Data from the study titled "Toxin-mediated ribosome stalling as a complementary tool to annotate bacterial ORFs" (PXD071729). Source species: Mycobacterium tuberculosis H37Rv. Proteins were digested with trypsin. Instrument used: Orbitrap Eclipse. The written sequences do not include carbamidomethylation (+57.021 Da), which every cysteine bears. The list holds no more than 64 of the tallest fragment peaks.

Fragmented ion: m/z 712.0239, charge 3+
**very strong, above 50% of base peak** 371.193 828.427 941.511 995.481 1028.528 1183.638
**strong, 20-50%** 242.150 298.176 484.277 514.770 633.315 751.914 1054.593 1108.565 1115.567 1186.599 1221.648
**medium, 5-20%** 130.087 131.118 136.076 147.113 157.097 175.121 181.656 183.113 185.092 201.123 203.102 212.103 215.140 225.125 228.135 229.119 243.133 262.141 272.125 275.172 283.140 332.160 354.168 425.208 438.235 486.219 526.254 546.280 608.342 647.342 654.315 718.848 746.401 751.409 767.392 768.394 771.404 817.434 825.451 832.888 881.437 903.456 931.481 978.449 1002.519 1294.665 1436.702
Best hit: LDVDGVVSYASPNALSAYHR
Estimated confidence: firm, 99%
Modified residues: none
Molecular formula: C94H144N26O31
Theoretical neutral mass: 2133.0491 Da
Cleavages seen: 12 of 19
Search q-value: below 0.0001
Measured neutral mass: 2133.050 Da
Order taken from the database: L1-D2, V3-V6, S8-Y9, A17-H19
Peak assignments: Y immonium 136.076 | y1 175.121 | a2 201.123 | b2 229.119 | VDG internal 272.125 | PNA internal 283.140 | b4-H2O 425.208 | y9++ 514.770 | y4 546.280 | y5 633.315 | y13++ 718.848 | y6 746.401 | b8-H2O 767.392 | y14++ 768.394 | y7 817.434 | y8 931.481 | y9 1028.528 | y10 1115.567 | y11 1186.599 | y13 1436.702
Probable second peptide in the scan: LQELIGYGLYAGK, 2+, precursor 712.89. Ions: y1 147.113 | b2 242.150 | y3 275.172 | b3 371.193 | y4 438.235 | b4 484.277 | y6 608.342 | y7 771.404 | y8 828.427 | y9 941.511 | y10 1054.593 | y11 1183.638